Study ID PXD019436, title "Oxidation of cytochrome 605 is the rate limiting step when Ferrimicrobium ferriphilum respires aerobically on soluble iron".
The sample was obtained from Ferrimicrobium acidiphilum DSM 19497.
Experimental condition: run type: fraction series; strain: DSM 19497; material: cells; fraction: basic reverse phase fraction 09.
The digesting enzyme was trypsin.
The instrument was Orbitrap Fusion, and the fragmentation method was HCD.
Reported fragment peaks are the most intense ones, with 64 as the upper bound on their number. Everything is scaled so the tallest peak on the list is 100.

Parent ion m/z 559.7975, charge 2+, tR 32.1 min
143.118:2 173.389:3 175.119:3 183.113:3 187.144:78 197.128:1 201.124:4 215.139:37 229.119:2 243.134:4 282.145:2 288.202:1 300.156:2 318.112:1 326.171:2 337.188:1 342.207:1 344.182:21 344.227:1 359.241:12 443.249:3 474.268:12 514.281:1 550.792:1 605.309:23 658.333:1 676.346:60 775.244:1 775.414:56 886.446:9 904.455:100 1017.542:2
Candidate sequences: {"TLEVAMDALR": "99%"}
Chemical formula: C47H83N13O16S
Calculated monoisotopic mass: 1117.5801 Da
Precursor error: +0.3 ppm
Matched intensity: 97%
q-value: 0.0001
Protein: Energy-dependent translational throttle protein EttA (ettA, A0A0D8FU70)
Precursor neutral mass: 1117.580 Da
Order not fixed by the main ion series: none
Fragment annotation: 175.119 -> y1, 187.144 -> a2, 197.128 -> b2-H2O, 201.124 -> internal EV-CO, 215.139 -> b2, 229.119 -> internal EV, 243.134 -> internal LE, 282.145 -> internal EVA-H2O, 288.202 -> y2, 300.156 -> internal EVA, 318.112 -> internal AMD, 326.171 -> b3-H2O, 344.182 -> b3, 359.241 -> y3, 443.249 -> b4, 474.268 -> y4, 550.792 -> prec-H2O(2+), 605.309 -> y5, 658.333 -> y6-H2O, 676.346 -> y6, 775.414 -> y7, 886.446 -> y8-H2O, 904.455 -> y8, 1017.542 -> y9